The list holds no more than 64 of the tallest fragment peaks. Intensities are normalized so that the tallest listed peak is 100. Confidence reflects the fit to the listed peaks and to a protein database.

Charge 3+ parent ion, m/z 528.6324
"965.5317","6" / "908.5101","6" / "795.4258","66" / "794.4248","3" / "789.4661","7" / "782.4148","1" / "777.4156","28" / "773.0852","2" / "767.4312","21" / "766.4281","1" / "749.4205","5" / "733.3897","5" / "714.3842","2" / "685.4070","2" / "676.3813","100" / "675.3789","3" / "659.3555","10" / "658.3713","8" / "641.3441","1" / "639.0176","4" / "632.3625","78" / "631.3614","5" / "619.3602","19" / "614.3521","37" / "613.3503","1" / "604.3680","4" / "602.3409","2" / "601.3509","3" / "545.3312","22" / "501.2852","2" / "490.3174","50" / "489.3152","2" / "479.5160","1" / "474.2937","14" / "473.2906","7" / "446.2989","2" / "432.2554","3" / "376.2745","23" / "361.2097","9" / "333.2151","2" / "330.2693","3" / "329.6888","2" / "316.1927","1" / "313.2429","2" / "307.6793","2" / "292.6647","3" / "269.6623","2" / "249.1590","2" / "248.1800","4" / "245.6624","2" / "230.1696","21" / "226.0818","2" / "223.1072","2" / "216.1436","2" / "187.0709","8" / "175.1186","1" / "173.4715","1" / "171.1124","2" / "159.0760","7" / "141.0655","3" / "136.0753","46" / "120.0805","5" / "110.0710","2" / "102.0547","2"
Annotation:
| m/z | ion |
|---|---|
| 102.0547 | imm E |
| 136.0753 | imm Y |
| 141.0655 | int AS-18 |
| 159.0760 | int AS |
| 171.1124 | int IG |
| 187.0709 | int GE |
| 230.1696 | tag ion |
| 245.6624 | y2^2 |
| 329.6888 | y4-18^2 |
| 333.2151 | a1 |
| 361.2097 | b1 |
| 376.2745 | y1 |
| 446.2989 | a2 |
| 473.2906 | y2-17 |
| 474.2937 | b2 |
| 490.3174 | y2 |
| 545.3312 | b3 |
| 601.3509 | y3-18 |
| 604.3680 | a4 |
| 614.3521 | b4-18 |
| 619.3602 | y3 |
| 632.3625 | b4 |
| 658.3713 | y4-18 |
| 659.3555 | y4-17 |
| 676.3813 | y4 |
| 767.4312 | a5 |
| 777.4156 | b5-18 |
| 789.4661 | y5 |
| 795.4258 | b5 |
| 908.5101 | b6 |
| 965.5317 | b7 |
Sequence: (tmt)-MIASYIGENK(tmt)
Match confidence: 0.99
Could also be: n/a
Elemental formula: C65[13C]8H120N14[15N]2O20S | Calculated mass: 1582.8795 Da | Precursor error: -2.6 ppm | Backbone bonds with an ion: 9 of 9 | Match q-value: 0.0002 | Taxon: Chaetomium thermophilum | Measured neutral mass: 1582.875 Da

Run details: In terms of species, the sample is from Thermochaetoides thermophila. Peptides were generated by digestion with trypsin. Fragment spectra were generated by HCD and measured on Q Exactive Plus.